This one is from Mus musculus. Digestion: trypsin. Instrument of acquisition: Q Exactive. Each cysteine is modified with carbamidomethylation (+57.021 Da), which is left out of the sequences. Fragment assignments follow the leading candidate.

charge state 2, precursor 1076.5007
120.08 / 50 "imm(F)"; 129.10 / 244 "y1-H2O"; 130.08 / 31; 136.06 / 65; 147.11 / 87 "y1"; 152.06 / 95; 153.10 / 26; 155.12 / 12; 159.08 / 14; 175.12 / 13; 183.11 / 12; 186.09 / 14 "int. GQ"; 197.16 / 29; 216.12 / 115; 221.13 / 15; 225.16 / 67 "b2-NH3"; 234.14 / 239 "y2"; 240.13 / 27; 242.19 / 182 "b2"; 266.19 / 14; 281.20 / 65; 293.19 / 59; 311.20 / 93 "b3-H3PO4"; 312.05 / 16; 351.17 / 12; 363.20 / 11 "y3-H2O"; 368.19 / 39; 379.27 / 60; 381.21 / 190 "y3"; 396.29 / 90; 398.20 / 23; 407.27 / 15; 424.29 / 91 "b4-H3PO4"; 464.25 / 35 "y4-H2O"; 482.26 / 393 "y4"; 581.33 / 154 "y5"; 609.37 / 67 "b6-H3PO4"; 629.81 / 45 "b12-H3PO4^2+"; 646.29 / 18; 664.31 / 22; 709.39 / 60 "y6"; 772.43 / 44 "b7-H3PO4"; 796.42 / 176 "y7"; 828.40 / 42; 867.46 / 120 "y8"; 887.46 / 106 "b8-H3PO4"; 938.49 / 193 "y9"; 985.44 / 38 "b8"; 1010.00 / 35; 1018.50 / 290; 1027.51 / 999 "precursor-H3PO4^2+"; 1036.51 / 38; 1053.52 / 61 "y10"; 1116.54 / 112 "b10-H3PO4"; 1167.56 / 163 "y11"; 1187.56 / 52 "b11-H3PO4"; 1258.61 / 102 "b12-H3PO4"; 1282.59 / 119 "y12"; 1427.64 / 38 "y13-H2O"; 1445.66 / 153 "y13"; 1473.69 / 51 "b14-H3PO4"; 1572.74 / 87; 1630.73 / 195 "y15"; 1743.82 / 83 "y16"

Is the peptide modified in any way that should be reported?
Yes, the following: phosphorylation on S3.

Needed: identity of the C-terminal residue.
Lysine, written K.

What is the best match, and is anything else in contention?
1. KLS[Phospho]IGQYDNDAASQVTFSK, high, 99%

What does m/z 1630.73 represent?
The peak at m/z 1630.73 belongs to y15, i.e. the last 15 residues (GQYDNDAASQVTFSK), charge 1+.

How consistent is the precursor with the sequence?
The calculated value is m/z 1076.5015, and the resulting error is -0.8 ppm.